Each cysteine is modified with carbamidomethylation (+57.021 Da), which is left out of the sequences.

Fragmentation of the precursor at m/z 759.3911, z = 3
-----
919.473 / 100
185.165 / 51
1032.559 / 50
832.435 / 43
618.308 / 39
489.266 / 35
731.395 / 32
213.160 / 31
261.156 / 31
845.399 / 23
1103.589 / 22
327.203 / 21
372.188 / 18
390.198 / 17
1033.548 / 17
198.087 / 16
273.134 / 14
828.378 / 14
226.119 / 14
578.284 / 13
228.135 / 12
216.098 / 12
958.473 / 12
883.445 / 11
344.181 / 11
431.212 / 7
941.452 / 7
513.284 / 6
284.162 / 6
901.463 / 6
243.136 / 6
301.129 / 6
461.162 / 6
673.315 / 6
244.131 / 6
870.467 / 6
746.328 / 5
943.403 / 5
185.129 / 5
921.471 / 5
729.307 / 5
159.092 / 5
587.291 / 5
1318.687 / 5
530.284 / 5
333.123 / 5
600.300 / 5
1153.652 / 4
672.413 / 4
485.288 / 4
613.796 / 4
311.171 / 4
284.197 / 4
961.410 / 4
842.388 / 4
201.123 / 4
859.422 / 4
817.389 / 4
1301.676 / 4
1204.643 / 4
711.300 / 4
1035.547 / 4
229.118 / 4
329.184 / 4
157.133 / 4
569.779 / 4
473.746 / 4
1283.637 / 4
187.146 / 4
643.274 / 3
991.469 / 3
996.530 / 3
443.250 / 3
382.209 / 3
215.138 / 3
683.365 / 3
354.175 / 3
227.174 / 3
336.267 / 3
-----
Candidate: LVNWCTALNTALSTLEVENK - very high
Mods: only the fixed ones | Chemical formula: C99H162N26O33S | Order taken from the database: L1-V2, T6-A7, N19-K20
Assignments: 261.156 [y2], 390.198 [y3], 489.266 [y4], 618.308 [y5], 731.395 [y6], 832.435 [y7], 919.473 [y8], 1032.559 [y9], 1103.589 [y10], 1204.643 [y11], 1318.687 [y12], 213.160 [b2], 327.203 [b3], 513.284 [b4], 673.315 [b5], 845.399 [b7], 958.473 [b8], 244.131 [y2-NH3], 372.188 [y3-H2O], 600.300 [y5-H2O], 901.463 [y8-H2O], 828.378 [b7-NH3], 941.452 [b8-NH3], 185.165 [a2], 485.288 [a4], 157.133 [int(AL-CO)], 185.129 [int(AL)], 187.146 [int(TL-CO)], 198.087 [int(NT-H2O)], 201.123 [int(LS)], 215.138 [int(TL)], 216.098 [int(NT)], 228.135 [int(LN)], 229.118 [int(EV)], 243.136 [int(LE)], 273.134 [int(NW-CO)], 301.129 [int(NW)], 311.171 [int(LNT-H2O)], 329.184 [int(LNT)], 333.123 [int(CTA)], 344.181 [int(TLE)], 431.212 [int(STLE)], 443.250 [int(TLEV)], 461.162 [int(NWC)], 159.092 [imm(W)]

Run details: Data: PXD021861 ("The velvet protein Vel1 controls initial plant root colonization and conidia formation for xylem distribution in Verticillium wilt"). This sample is of Verticillium dahliae JR2 origin. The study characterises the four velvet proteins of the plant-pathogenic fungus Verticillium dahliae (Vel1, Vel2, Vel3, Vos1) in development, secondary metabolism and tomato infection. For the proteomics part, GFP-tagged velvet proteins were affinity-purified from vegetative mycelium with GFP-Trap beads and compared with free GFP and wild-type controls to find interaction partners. Recorded for this sample: strain: JR2; material: mycelium; medium: potato dextrose medium; time: 72 h growth; extract: GFP-Trap affinity pull-down. Digestion was done with trypsin. The mass spectrometer used for acquisition was Q Exactive HF. The software merged each recognised isotope cluster into one peak at charge 1.